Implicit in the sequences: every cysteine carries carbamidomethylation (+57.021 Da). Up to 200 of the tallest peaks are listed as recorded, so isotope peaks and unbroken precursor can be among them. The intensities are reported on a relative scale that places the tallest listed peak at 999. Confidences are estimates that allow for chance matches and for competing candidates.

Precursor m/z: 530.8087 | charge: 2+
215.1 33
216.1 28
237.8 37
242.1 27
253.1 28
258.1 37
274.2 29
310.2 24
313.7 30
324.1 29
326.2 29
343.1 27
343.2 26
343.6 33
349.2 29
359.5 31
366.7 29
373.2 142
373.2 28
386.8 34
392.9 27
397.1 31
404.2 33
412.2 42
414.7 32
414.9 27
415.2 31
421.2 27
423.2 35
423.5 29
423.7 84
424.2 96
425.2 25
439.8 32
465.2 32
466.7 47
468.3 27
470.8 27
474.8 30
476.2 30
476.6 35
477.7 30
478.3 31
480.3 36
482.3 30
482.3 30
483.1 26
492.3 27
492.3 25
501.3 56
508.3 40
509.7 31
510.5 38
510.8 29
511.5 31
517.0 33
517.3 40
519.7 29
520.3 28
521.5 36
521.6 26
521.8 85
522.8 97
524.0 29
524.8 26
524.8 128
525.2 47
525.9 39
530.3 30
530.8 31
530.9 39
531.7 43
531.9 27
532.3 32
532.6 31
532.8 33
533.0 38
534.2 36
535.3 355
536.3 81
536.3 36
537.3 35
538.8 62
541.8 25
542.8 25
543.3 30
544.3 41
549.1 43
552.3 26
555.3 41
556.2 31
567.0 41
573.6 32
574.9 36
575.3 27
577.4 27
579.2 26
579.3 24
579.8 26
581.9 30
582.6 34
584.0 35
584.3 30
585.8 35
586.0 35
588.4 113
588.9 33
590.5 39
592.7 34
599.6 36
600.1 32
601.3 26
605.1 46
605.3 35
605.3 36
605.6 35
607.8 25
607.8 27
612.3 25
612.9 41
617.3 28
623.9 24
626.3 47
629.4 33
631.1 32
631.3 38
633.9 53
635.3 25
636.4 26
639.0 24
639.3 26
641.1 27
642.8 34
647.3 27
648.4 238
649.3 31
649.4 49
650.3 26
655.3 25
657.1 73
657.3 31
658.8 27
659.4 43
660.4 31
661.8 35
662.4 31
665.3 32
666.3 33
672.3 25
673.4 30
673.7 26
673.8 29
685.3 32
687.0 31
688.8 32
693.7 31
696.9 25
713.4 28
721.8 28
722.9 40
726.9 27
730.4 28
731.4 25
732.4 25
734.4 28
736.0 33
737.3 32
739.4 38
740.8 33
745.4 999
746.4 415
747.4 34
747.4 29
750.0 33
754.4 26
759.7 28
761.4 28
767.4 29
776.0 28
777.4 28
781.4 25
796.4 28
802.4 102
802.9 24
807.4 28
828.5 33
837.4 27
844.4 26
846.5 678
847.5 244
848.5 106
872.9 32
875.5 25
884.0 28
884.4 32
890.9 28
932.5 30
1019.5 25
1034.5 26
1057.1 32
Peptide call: TITPLGGFVR, confident
Precursor error: -4.6 ppm
Bond coverage: 7 of 9
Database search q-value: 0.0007
Precursor neutral mass: 1059.603 Da
Assignments:
274.2  y2
421.2  y3
478.3  y4
535.3  y5
648.4  y6
745.4  y7
373.2  y7++
846.5  y8
424.2  y8++
215.1  b2
521.8  prec-H2O++
522.8  prec-NH3++
536.3  y5 iso1
649.3  y6 iso1
746.4  y7 iso1
847.5  y8 iso1

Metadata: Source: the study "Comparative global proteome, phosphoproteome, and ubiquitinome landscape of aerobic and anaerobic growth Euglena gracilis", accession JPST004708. Sample origin: Euglena gracilis. Recorded for this sample: strain: NIES-48; material: cells; treatment: aerobic; medium: nitrogen-free modified Cramer-Myers medium pH 3.5; extract: K-epsilon-GG ubiquitin remnant peptide enrichment; method: timsTOF HT, 60 min gradient, DDA. Digestion enzyme: trypsin. Fragment masses are of low resolution, good to about 0.5 m/z.